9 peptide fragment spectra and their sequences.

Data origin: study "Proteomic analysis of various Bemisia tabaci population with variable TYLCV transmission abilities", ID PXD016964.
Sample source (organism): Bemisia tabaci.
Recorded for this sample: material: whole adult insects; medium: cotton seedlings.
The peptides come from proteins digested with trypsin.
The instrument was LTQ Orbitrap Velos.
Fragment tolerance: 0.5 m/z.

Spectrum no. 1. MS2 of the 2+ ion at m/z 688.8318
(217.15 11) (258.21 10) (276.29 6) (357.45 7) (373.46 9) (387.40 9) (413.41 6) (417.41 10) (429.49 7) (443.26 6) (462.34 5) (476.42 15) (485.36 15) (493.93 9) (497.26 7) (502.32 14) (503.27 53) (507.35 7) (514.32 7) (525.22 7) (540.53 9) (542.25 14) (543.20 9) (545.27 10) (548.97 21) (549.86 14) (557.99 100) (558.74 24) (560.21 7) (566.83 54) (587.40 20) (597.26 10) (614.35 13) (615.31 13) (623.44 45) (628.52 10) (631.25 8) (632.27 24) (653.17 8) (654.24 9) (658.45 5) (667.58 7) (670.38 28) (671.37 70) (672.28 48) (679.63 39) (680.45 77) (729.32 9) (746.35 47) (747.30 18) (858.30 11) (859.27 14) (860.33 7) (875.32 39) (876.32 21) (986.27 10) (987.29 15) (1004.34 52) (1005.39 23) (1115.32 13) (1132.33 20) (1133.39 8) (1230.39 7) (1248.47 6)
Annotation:
- y4, 545.27
- y5, 632.27
- y6, 746.35
- y7, 875.32
- y8, 1004.34
- y9, 1132.33
- y9²⁺, 566.83
- y10²⁺, 623.44
- b5, 631.25
- b10, 1230.39
- y6-NH3, 729.32
- y7-NH3, 858.30
- a2, 217.15
- parent-H2O²⁺, 679.63
- y6 M+1, 747.30
- y7 M+1, 876.32
- y8 M+1, 1005.39
- y9 M+1, 1133.39
Suggested sequence: MLQEENSQNRK
Match probability: 99%

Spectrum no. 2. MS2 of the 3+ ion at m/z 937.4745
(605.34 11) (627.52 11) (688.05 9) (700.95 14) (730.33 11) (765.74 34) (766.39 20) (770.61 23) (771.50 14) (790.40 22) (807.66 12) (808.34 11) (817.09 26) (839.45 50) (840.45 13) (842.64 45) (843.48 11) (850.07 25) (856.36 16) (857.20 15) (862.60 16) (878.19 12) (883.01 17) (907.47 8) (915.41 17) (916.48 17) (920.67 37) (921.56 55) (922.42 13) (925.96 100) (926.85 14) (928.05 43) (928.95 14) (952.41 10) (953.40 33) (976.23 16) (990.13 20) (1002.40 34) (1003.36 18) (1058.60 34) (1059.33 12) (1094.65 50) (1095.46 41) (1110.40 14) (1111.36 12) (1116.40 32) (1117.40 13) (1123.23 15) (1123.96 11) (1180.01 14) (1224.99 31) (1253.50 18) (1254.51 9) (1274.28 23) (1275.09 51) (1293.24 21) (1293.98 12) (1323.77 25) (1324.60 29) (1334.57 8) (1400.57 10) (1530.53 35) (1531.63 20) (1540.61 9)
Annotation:
- y5, 605.34
- y7, 790.40
- y8, 953.40
- y9, 1116.40
- y10, 1253.50
- y10²⁺, 627.52
- y11, 1400.57
- y11²⁺, 700.95
- y14²⁺, 842.64
- y15²⁺, 878.19
- y16²⁺, 921.56
- y17²⁺, 990.13
- y18²⁺, 1058.60
- y19²⁺, 1123.23
- y20²⁺, 1180.01
- y22²⁺, 1293.24
- y22³⁺, 862.60
- b8-NH3, 952.41
- b10-NH3, 1110.40
- b19-H2O²⁺, 1094.65
- b22-H2O²⁺, 1274.28
- b23-H2O²⁺, 1323.77
- b10-NH3 M+1, 1111.36
- y9 M+1, 1117.40
- y10 M+1, 1254.51
Suggested sequence: QPQVLEHHSAPSVFHYYGQPYVVK
Match probability: 99%

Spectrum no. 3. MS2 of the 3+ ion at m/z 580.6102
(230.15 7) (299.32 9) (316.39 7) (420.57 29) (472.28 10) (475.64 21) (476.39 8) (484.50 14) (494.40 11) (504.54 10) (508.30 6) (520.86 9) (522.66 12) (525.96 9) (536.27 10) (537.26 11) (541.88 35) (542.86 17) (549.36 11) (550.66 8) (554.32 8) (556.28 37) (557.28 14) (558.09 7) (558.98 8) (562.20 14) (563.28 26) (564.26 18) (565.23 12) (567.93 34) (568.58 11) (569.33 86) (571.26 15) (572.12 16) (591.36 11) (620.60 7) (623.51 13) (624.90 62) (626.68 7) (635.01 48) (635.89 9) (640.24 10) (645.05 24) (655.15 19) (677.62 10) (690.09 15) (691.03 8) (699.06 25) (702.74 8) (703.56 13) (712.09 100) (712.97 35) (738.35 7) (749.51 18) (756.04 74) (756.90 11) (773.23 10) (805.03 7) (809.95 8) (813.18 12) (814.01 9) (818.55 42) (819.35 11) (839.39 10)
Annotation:
- y4, 556.28
- y7, 839.39
- y7²⁺, 420.57
- y8²⁺, 484.50
- y9²⁺, 541.88
- y10²⁺, 591.36
- y11²⁺, 635.01
- y12²⁺, 699.06
- y13²⁺, 756.04
- b4, 472.28
- b7, 773.23
- b6-H2O, 640.24
- y4 M+1, 557.28
Suggested sequence: NDNQSVDQPSVPFHR
Match probability: 99%

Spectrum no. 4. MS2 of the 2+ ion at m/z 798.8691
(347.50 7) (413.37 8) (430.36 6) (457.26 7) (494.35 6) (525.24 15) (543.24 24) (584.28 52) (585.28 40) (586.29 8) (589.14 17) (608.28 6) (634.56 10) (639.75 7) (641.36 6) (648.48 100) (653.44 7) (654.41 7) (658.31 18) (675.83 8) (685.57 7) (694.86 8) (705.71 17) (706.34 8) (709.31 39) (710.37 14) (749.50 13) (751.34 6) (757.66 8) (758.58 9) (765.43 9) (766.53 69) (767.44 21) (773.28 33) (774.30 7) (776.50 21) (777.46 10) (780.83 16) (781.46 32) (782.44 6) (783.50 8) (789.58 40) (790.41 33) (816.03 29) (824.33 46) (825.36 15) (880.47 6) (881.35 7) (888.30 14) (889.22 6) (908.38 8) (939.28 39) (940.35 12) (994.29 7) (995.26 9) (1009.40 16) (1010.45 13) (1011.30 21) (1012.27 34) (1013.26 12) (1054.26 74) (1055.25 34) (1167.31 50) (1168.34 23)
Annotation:
- y4, 494.35
- y5, 608.28
- y6, 709.31
- y7, 824.33
- y8, 939.28
- y9, 1054.26
- y10, 1167.31
- y10²⁺, 584.28
- y11²⁺, 648.48
- y12²⁺, 705.71
- b4, 543.24
- b5, 658.31
- b6, 773.28
- b7, 888.30
- b4-H2O, 525.24
- b5-NH3, 641.36
- parent-H2O²⁺, 789.58
- y6 M+1, 710.37
- b6 M+1, 774.30
- y7 M+1, 825.36
- b7 M+1, 889.22
- y8 M+1, 940.35
- y9 M+1, 1055.25
- y10 M+1, 1168.34
Suggested sequence: WDKLDDDTNFATR
Match probability: 99%

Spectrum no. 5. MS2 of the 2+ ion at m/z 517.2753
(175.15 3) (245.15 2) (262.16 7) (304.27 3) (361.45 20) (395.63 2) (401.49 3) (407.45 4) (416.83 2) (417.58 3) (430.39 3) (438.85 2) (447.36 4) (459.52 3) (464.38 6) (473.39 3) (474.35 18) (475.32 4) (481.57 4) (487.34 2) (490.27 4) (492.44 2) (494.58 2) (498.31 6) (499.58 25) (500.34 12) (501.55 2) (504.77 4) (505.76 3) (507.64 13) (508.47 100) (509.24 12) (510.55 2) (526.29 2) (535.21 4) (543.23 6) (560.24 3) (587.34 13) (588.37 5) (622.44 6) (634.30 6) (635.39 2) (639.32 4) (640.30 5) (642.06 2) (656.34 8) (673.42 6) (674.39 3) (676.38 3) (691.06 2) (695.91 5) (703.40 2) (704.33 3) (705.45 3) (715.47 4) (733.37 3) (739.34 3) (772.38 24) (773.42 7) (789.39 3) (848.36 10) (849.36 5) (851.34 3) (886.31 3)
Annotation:
- y1, 175.15
- y2, 304.27
- y3, 361.45
- y4, 474.35
- y5, 587.34
- y6, 715.47
- y7, 772.38
- b2, 262.16
- b4, 447.36
- b5, 560.24
- b6, 673.42
- b2-NH3, 245.15
- b5-NH3, 543.23
- b6-NH3, 656.34
- parent-H2O²⁺, 508.47
- y4 M+1, 475.32
- y5 M+1, 588.37
- b6 M+1, 674.39
- y7 M+1, 773.42
Suggested sequence: FNGQLLGER
Match probability: 99%

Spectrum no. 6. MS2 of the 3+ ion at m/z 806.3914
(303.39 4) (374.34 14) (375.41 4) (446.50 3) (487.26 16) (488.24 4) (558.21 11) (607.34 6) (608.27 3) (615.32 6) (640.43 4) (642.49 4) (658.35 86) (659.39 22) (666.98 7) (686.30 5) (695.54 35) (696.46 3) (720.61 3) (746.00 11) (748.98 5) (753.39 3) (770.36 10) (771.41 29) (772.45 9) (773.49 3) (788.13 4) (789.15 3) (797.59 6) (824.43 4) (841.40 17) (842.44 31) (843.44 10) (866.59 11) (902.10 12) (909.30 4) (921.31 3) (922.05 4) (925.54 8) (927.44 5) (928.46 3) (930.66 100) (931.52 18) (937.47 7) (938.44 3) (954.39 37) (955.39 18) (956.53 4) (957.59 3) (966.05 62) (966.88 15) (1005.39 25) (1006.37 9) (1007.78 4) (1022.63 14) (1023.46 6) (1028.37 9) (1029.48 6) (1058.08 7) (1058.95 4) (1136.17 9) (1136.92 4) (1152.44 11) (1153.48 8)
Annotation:
- y3, 374.34
- y11²⁺, 666.98
- y12²⁺, 695.54
- y13²⁺, 746.00
- y15²⁺, 866.59
- y16²⁺, 902.10
- y17²⁺, 930.66
- y18²⁺, 966.05
- y20²⁺, 1058.08
- b4, 487.26
- b5, 558.21
- b6, 615.32
- b7, 686.30
- b9, 927.44
- b10, 1028.37
- b21²⁺, 1136.17
- b19²⁺ or y19²⁺, 1022.63
- y3 M+1, 375.41
- b4 M+1, 488.24
- b9 M+1, 928.46
- b10 M+1, 1029.48
Suggested sequence: (ac)-MEALAGAQLTGAQRDELMDQVK
Match probability: 90%

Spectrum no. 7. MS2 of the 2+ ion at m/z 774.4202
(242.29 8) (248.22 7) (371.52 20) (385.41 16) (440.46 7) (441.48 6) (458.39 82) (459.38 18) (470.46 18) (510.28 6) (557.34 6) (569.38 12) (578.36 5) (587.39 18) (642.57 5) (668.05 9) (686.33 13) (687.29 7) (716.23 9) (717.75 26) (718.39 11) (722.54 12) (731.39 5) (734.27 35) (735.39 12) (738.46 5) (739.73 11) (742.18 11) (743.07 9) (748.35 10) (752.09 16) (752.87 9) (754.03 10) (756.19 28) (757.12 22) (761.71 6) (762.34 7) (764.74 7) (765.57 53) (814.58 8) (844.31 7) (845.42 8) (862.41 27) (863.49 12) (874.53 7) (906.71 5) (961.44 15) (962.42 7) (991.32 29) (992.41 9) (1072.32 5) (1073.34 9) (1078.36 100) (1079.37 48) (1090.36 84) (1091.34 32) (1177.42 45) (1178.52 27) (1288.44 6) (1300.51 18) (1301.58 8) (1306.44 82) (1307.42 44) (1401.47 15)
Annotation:
- y2, 248.22
- y4, 458.39
- y5, 587.39
- y6, 734.27
- y7, 862.41
- y8, 991.32
- y9, 1078.36
- y10, 1177.42
- y11, 1306.44
- y12²⁺, 717.75
- b2, 242.29
- b5, 557.34
- b6, 686.33
- b8, 961.44
- b9, 1090.36
- b11, 1300.51
- b12, 1401.47
- y6-H2O, 716.23
- y7-H2O, 844.31
- y11-H2O, 1288.44
- b9-H2O, 1072.32
- b9-NH3, 1073.34
- parent-H2O²⁺, 765.57
- y4 M+1, 459.38
- b6 M+1, 687.29
- y6 M+1, 735.39
- y7 M+1, 863.49
- b8 M+1, 962.42
- y8 M+1, 992.41
- y9 M+1, 1079.37
- b9 M+1, 1091.34
- y10 M+1, 1178.52
- b11 M+1, 1301.58
- y11 M+1, 1307.42
Suggested sequence: LKEVSEQFEPLTK
Match probability: 99%

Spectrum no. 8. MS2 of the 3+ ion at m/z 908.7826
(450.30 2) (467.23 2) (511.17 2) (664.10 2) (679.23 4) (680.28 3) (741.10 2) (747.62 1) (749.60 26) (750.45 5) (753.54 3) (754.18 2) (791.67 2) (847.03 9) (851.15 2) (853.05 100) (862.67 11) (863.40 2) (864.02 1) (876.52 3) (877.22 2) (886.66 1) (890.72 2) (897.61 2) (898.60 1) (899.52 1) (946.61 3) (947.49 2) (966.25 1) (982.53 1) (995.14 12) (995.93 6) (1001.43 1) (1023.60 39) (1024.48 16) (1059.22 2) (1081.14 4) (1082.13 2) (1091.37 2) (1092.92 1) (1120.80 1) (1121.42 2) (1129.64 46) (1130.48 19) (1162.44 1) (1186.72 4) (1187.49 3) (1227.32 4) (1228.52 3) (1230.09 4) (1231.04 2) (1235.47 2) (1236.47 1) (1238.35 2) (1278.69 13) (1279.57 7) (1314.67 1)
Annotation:
- y12²⁺, 749.60
- y14²⁺, 862.67
- y16²⁺, 946.61
- y17²⁺, 995.14
- y18²⁺, 1023.60
- y20²⁺, 1129.64
- y20³⁺, 753.54
- y21²⁺, 1186.72
- y21³⁺, 791.67
- y22²⁺, 1230.09
- y23²⁺, 1278.69
- y23³⁺, 853.05
- y24³⁺, 876.52
- b7, 679.23
- y23-H2O³⁺, 847.03
Suggested sequence: PAPSNPDGPPAPEPPRTELQELQMR
Match probability: 90%

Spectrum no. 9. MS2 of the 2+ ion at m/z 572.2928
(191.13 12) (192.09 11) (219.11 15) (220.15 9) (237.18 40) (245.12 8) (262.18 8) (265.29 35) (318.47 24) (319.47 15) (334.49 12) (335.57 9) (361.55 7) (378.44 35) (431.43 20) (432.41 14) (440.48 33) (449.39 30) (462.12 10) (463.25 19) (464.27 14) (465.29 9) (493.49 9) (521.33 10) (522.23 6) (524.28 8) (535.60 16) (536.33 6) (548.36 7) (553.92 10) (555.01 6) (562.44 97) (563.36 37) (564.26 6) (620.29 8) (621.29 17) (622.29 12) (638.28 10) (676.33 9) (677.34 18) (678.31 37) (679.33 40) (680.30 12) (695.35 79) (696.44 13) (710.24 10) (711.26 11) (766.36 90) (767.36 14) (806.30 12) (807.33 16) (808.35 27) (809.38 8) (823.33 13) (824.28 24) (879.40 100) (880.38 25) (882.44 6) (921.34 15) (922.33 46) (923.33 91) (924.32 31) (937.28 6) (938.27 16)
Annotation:
- y2, 262.18
- y4, 524.28
- y5, 638.28
- y6, 695.35
- y7, 766.36
- y8, 879.40
- y8²⁺, 440.48
- b2, 265.29
- b3, 378.44
- b4, 449.39
- b6, 620.29
- b8, 882.44
- y2-NH3, 245.12
- a2, 237.18
- b4-H2O or y8-H2O²⁺, 431.43
- y6 M+1, 696.44
- y7 M+1, 767.36
- y8 M+1, 880.38
Suggested sequence: TYLAGNYVSR
Match probability: 99%